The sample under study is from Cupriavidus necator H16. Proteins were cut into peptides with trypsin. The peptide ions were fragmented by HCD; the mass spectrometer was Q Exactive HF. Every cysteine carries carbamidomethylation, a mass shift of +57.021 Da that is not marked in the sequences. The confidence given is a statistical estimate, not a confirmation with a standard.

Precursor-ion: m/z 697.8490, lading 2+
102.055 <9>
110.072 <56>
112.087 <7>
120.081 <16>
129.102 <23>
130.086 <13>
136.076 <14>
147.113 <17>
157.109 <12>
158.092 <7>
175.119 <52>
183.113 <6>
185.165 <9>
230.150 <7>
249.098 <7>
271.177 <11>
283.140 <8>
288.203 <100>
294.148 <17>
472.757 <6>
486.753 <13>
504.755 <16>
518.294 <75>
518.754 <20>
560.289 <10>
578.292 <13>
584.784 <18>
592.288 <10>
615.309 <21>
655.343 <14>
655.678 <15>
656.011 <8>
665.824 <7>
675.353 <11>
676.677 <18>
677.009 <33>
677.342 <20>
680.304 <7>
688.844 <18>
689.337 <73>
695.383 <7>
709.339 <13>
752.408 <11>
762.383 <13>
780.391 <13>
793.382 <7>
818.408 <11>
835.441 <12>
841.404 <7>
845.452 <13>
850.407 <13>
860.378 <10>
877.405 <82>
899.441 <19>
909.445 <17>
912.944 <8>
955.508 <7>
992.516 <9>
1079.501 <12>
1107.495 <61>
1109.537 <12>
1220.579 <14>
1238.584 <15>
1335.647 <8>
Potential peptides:
#1 RESLEFDTEIR, probability 99%
PTMs: none; Formula: C59H95N17O22; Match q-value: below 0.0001; Protein: Carbamoyl dehydratase HypE (hypE, P31905); Location: 199-209; Species: Cupriavidus necator
Interpreted peaks: y1 at 175.119, y2 at 288.203, y4 at 518.294, y6 at 780.391, y9 at 1109.537, y10 at 1238.584, b5 at 615.309, b6 at 762.383, b7 at 877.405, b9 at 1107.495, b10 at 1220.579, y1-H2O at 157.109, y1-NH3 at 158.092, y2-NH3 at 271.177, b7-NH3 at 860.378, a9 at 1079.501, precursor-H2O 2+ at 688.844, precursor-NH3 2+ at 689.337, imm E at 102.055, imm R-NH3 at 112.087, imm F at 120.081